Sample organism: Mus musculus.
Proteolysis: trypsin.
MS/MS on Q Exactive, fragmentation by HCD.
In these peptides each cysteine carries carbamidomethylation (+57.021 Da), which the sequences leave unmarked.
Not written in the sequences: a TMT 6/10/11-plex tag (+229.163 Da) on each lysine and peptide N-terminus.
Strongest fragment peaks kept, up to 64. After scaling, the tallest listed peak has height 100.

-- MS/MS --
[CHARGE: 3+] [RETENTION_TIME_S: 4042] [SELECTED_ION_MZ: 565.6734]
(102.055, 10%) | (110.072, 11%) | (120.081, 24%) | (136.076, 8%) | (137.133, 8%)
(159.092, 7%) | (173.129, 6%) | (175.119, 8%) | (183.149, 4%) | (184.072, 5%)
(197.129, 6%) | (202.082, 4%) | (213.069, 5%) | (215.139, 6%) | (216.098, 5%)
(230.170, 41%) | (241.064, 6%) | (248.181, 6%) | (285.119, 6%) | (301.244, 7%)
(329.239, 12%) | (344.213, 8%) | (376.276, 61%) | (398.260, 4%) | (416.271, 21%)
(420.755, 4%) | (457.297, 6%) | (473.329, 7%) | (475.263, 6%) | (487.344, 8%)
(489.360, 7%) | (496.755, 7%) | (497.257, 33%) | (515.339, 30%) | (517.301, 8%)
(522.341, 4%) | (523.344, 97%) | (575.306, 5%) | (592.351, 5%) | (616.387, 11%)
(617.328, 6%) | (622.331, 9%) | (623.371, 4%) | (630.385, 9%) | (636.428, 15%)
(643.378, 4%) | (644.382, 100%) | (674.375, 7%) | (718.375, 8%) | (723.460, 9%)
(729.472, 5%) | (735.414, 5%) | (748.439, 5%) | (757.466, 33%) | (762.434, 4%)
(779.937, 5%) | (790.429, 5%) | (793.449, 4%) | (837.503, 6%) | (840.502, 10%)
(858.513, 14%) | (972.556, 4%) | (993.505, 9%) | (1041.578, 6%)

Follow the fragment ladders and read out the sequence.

The precursor is at m/z 565.6734, its charge is 3+, and its neutral mass is 1693.998 Da.

y series, read from the C-terminus, starting from water plus a proton (19.018):
y1 376.276: +357.258 = K(+229.16)
y2 523.344: +147.068 = F
y3 636.428: +113.084 = L/I
y4 723.460: +87.032 = S
y5 837.503: +114.043 = N
MH+ - last y ion: 857.50 = a gap that this step does not resolve

b ions: N-terminus first, starting mass one proton (1.007):
b1 329.239: +328.232 = V with the terminal +229.16
b2 416.271: +87.032 = S
b3 515.339: +99.068 = V
b4 644.382: +129.043 = E
b5 757.466: +113.084 = L/I
b6 858.513: +101.047 = T
b7 972.556: +114.043 = N

Matched peptide: VSVELTNSLFK. Calculated mass: 1694.002 Da. Telling L from I takes more than these masses.

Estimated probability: 99%
Explained peaks: 102.055 -> immonium E | 120.081 -> immonium F | 184.072 -> internal-NS-18 | 197.129 -> internal-LT-18 | 202.082 -> internal-NS | 215.139 -> internal-LT | 216.098 -> internal-TN | 230.170 -> intact tag | 301.244 -> a1 | 329.239 -> b1 | 376.276 -> y1 | 398.260 -> b2-18 | 416.271 -> b2 | 487.344 -> a3 | 515.339 -> b3 | 523.344 -> y2 | 616.387 -> a4 | 636.428 -> y3 | 644.382 -> b4 | 723.460 -> y4 | 729.472 -> a5 | 757.466 -> b5 | 837.503 -> y5 | 840.502 -> b6-18 | 858.513 -> b6 | 972.556 -> b7 | 1041.578 -> b8-18